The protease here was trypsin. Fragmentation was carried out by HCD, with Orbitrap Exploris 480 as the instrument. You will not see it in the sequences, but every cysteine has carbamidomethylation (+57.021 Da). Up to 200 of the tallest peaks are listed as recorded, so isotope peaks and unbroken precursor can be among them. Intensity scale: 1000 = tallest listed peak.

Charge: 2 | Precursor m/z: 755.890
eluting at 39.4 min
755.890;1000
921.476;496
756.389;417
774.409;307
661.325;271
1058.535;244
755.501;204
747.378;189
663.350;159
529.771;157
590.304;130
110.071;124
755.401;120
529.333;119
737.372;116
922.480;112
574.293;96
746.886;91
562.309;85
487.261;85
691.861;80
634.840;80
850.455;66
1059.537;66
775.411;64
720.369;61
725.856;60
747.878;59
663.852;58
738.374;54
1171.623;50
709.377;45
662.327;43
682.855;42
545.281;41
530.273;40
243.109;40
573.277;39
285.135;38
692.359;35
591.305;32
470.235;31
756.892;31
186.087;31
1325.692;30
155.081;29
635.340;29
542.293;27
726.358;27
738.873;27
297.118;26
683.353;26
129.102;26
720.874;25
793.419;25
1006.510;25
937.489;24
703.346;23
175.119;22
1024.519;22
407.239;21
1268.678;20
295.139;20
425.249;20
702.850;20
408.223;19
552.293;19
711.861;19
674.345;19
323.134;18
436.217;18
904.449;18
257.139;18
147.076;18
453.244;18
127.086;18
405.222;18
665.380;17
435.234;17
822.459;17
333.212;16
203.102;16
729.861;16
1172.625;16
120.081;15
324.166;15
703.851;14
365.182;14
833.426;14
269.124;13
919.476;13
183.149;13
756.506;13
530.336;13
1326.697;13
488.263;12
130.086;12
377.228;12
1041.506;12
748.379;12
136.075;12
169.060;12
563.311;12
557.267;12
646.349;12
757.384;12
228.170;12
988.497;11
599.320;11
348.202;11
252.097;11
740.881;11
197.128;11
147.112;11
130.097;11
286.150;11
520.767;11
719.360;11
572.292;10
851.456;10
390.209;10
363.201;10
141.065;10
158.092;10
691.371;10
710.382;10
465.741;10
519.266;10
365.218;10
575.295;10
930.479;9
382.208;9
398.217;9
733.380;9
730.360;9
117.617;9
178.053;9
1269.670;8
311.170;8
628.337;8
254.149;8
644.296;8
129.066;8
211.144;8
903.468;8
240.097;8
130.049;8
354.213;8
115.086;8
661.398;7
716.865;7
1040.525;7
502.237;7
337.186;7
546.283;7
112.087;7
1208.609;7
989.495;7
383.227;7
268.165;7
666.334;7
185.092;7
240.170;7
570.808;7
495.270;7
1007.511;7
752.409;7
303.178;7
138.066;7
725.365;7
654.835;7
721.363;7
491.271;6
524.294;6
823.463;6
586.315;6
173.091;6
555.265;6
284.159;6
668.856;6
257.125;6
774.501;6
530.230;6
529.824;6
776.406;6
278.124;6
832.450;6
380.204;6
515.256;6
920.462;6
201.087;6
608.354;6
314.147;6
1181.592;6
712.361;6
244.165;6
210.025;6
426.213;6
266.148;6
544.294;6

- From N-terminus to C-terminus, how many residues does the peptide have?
  The peptide is 14 residues long.

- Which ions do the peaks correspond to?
  imm H (110.071); imm R-NH3 (112.087); imm F (120.081); internal GP-CO (127.086); y1-H2O (129.066); y1-NH3 (130.049); y1 (147.076); internal GP (155.081); a2 (158.092); b2-NH3 (169.060); internal PL-CO (183.149); internal SP (185.092); b2 (186.087); internal PL (211.144); b3 (243.109); internal HF-CO (257.139); internal GPL (268.165); internal NGP (269.124); internal HF (285.135); y2-NH3 (286.150); y2 (303.178); b4-NH3 (323.134); internal PLH (348.202); internal NGPL (382.208); y3 (390.209); internal LHF (398.217); internal GPLH (405.222); a5 (425.249); b5-H2O (435.234); b5-NH3 (436.217); b5 (453.244); y4-NH3 (470.235); y4 (487.261); y4 13C (488.263); internal PLHF (495.270); y9-H2O++ (520.767); y9++ (529.771); y9++ 13C (530.273); y5-NH3 (557.267); a6 (562.309); a6 13C (563.311); b6-H2O (572.292); b6-NH3 (573.277); y5 (574.293); y5 13C (575.295); y10++ (586.315); b6 (590.304); b6 13C (591.305); internal PLHFI (608.354); y11++ (634.840); y11++ 13C (635.340); y6-NH3 (644.296); y12-NH3++ (654.835); y6 (661.325); y6 13C (662.327); y12++ (663.350); y12++ 13C (663.852); b13-NH3++ (674.345); b13++ (682.855); b13++ 13C (683.353); a7 (709.377); a7 13C (710.382); y13-NH3++ (711.861); y13-NH3++ 13C (712.361); b7-H2O (719.360); y13++ (720.369); y13++ 13C (720.874); b7 (737.372); b7 13C (738.374); precursor-H2O++ (746.886); precursor-NH3++ (747.378); precursor-NH3++ 13C (747.878); precursor-NH3++ 13C2 (748.379); precursor++ (755.890); precursor++ 13C (756.389); precursor++ 13C2 (756.892); y7 (774.409); y7 13C (775.411); a8 (822.459); a8 13C (823.463); b8-H2O (832.450); b8-NH3 (833.426); b8 (850.455); b8 13C (851.456); y8-H2O (903.468); y8-NH3 (904.449); b9-H2O (919.476); b9-NH3 (920.462); y8 (921.476); y8 13C (922.480); b9 (937.489); b10-H2O (1006.510); b10-H2O 13C (1007.511); b10 (1024.519); y9-H2O (1040.525); y9-NH3 (1041.506); y9 (1058.535); y9 13C (1059.537); y10 (1171.623); y10 13C (1172.625); b12 (1208.609); y11 (1268.678); y12 (1325.692); y12 13C (1326.697)

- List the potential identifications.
  ANGPLHFISSPSRQ - high, 99%